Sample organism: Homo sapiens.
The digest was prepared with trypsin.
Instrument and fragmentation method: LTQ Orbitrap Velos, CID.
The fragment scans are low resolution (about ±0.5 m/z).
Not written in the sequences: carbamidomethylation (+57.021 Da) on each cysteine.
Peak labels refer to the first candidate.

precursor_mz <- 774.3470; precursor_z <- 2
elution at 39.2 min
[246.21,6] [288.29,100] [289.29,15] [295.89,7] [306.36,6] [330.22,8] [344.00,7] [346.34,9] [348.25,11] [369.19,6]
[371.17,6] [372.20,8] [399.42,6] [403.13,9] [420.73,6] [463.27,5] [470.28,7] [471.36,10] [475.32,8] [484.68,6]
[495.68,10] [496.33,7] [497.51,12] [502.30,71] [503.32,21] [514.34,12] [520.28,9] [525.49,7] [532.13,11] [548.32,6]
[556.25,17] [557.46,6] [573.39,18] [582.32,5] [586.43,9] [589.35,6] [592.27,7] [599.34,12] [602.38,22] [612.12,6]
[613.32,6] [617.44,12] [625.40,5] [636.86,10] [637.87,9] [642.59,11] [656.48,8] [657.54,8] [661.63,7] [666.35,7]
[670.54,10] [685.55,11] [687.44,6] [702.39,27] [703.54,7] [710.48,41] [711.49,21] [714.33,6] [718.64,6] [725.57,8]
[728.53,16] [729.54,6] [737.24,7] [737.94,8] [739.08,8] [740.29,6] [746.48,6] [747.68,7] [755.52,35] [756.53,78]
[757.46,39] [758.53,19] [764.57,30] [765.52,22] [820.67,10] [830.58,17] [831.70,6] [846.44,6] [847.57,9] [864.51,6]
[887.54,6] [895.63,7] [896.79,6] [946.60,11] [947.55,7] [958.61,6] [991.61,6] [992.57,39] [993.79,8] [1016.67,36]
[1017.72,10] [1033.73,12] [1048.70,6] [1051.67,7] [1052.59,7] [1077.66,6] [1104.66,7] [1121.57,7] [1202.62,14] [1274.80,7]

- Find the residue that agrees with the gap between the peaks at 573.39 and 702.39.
  Taking the difference yields 129.00, in agreement with glutamate (E), residue mass 129.04.

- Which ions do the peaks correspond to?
  346.34 → y3
502.30 → y5
573.39 → y6
702.39 → y7
830.58 → y8
1016.67 → y9
1274.80 → y11
403.13 → b3
532.13 → b4
846.44 → b6
1202.62 → b10
514.34 → b4-H2O
246.21 → a2
685.55 → y12-H2O²⁺ or y7-NH3
503.32 → y5 isotope
703.54 → y7 isotope
831.70 → y8 isotope
1017.72 → y9 isotope

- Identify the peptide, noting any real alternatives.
  CLEEWQEAGVNGR (confidence 99%)

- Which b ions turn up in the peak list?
  b3, b4, b6 and b10.